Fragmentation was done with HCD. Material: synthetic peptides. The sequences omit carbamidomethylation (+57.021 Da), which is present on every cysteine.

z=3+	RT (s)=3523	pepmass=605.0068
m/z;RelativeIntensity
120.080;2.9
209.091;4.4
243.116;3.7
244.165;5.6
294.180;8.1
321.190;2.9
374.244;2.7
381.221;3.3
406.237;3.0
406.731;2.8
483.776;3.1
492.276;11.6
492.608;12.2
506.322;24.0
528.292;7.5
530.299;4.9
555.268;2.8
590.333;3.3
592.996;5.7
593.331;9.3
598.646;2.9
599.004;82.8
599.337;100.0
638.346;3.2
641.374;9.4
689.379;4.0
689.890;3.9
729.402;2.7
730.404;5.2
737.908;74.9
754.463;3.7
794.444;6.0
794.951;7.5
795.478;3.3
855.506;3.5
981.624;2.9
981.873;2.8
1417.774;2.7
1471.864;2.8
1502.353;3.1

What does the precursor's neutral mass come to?
1811.999 Da [(m/z − 1.00728) × 3].

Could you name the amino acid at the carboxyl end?
Lysine, K.

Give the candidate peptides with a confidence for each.
QPIPFFVETLIFHPK
P(correct): 99%

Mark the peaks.
120.08 → imm(F)
209.09 → b2-NH3
244.17 → y2
321.19 → y5++
374.24 → internal LIF
381.22 → y3
483.78 → y8-H2O++
492.28 → y12+++
492.61 → y12+++ iso1
528.29 → y4
599.00 → parent-H2O+++
599.34 → parent-NH3+++
641.37 → y5
689.38 → y11++
729.40 → y12-NH3++
737.91 → y12++
754.46 → y6
794.44 → y13++
794.95 → y13++ iso1
855.51 → y7